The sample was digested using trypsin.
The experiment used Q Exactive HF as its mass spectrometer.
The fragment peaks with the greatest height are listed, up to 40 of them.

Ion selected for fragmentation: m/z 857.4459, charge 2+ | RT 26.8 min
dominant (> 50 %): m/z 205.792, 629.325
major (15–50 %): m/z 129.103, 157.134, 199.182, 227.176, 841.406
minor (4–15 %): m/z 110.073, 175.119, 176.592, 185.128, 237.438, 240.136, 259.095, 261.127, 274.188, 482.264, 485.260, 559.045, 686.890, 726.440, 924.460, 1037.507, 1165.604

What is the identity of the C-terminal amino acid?
Arginine (R).

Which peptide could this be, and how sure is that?
1. LIEEKLM[Oxidation]PDPEEVR	99%

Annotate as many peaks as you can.
175.119 = y1, 199.182 = a2, 227.176 = b2, 259.095 = EE internal, 261.127 = LM[Oxidation] internal, 274.188 = y2, 485.260 = b4, 629.325 = y5, 726.440 = b6, 841.406 = y7

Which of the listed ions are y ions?
y1, y2, y5 and y7.

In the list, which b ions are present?
b2, b4 and b6.

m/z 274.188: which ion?
m/z 274.188 is due to y2, that is, the last 2 residues (VR), charge 1+.

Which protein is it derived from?
DNA-directed RNA polymerase subunit Rpo1N (rpoA1, A0A5C0XPL7), residues 589 to 602; number of other genes with the same peptide: 1.